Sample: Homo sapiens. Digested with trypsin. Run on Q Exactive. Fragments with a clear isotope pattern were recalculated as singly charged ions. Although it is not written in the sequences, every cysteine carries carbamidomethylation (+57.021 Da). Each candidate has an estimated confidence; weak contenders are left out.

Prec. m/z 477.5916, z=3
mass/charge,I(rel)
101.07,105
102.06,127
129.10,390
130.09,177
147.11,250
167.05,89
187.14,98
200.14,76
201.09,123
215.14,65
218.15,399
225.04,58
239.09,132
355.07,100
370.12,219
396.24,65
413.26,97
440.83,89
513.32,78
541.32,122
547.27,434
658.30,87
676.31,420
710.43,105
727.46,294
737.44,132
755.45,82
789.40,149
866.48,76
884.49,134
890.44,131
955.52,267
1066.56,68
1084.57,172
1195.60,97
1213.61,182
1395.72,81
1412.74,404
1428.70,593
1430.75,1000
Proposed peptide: RKQQTLEAEEAK
Probability correct: 99%
Monoisotopic mass: 1429.7525 Da | Backbone bonds with an ion: 8 of 11 | Measured neutral mass: 1429.753 Da | Order not shown by the fragments: R1-Q3, A8-E9
Peak annotations: 101.07 = imm. Q, 102.06 = imm. E, 129.10 = y1-H2O, 130.09 = y1-NH3, 147.11 = y1, 187.14 = int. TL-CO, 200.14 = y2-H2O, 201.09 = int. EA, 215.14 = int. TL, 218.15 = y2, 396.24 = b3-NH3, 413.26 = b3, 541.32 = b4, 547.27 = y5, 658.30 = y6-H2O, 676.31 = y6, 727.46 = a6, 737.44 = b6-H2O, 755.45 = b6, 789.40 = y7, 866.48 = b7-H2O, 884.49 = b7, 890.44 = y8, 1066.56 = b9-H2O, 1084.57 = b9, 1195.60 = b10-H2O, 1213.61 = b10, 1430.75 = p